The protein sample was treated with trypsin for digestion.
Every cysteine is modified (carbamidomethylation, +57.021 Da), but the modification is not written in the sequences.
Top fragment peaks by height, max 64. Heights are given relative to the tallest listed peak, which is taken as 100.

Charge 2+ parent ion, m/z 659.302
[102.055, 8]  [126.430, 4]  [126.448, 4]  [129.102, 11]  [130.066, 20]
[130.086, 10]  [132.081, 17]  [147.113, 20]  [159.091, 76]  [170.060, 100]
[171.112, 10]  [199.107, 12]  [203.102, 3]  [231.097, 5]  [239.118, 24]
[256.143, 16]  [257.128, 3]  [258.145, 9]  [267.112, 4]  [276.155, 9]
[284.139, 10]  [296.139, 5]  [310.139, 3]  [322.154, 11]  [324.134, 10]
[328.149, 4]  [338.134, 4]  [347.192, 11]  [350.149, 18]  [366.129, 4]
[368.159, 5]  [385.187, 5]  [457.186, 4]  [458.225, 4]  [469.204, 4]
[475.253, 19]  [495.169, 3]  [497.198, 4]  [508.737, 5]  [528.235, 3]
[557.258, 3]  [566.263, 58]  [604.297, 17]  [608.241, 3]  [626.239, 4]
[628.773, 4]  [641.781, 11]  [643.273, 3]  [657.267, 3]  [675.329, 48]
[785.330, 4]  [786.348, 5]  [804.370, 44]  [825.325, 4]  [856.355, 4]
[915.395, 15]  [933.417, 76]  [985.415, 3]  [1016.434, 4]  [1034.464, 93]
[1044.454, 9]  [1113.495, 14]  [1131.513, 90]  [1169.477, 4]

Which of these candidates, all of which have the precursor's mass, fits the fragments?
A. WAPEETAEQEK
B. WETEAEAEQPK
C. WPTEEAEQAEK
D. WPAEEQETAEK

Which one? C, WPTEEAEQAEK. b and y ion matches: 5 for A, 3 for B, 14 for C and 7 for D.

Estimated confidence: 99%
Peak annotations:
- Imm-E, 102.055
- y1-H2O, 129.102
- y1-NH3, 130.086
- y1, 147.113
- Imm-W, 159.091
- internal PT-CO, 171.112
- internal PT, 199.107
- internal TE-CO, 203.102
- internal TE, 231.097
- a2, 256.143
- y2-H2O, 258.145
- y2, 276.155
- b2, 284.139
- internal PTE-H2O, 310.139
- internal PTE, 328.149
- y3, 347.192
- b3, 385.187
- y4-NH3, 458.225
- y4, 475.253
- y10-H2O++, 557.258
- y10++, 566.263
- y5, 604.297
- b5, 643.273
- internal PTEEAE, 657.267
- y6, 675.329
- y7, 804.370
- y8-H2O, 915.395
- y8, 933.417
- y9, 1034.464
- y10-H2O, 1113.495
- y10, 1131.513